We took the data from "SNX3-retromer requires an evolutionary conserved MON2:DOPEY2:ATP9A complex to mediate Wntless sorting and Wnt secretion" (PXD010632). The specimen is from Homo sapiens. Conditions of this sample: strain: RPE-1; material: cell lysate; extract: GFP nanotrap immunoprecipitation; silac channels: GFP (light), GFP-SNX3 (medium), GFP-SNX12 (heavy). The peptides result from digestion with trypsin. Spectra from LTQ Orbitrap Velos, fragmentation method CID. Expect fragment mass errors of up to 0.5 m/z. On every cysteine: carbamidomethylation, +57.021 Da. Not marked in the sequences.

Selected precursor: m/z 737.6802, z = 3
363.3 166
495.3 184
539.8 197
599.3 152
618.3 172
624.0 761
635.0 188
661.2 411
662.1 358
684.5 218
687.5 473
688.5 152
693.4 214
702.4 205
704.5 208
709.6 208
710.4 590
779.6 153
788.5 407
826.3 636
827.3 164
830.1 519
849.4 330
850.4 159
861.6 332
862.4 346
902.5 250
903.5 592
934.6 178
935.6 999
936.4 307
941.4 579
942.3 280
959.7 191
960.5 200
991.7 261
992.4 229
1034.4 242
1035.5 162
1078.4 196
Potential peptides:
1. EVIFM(ox)SDK(+4)YHDSDEATAAR(+6) 0.99
Mods: oxidation on M5, a SILAC label on K8 and a heavy SILAC label on R19 | Theoretical neutral mass: 2210.0195 Da | Mass error: -0.3 ppm | Bonds covered: 9 of 18 | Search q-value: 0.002 | Protein: Deoxycytidylate deaminase (DCTD, P32321) | Protein positions: 124-142 | Residues the ladder does not order: E1-V2, S6-D7, K8-Y9, S12-E14, A15-R19
Fragment ions: 935.6 [y16^2], 624.0 [y16^3 or y6], 826.3 [y8], 941.4 [y9], 687.5 [y12^2], 788.5 [y14^2], 862.4 [y15^2], 942.3 [y9 13C], 991.7 [y17^2], 684.5 [b11-H2O^2], 693.4 [b11^2], 539.8 [y10^2], 1078.4 [y10], 495.3 [y5], 827.3 [y8 13C]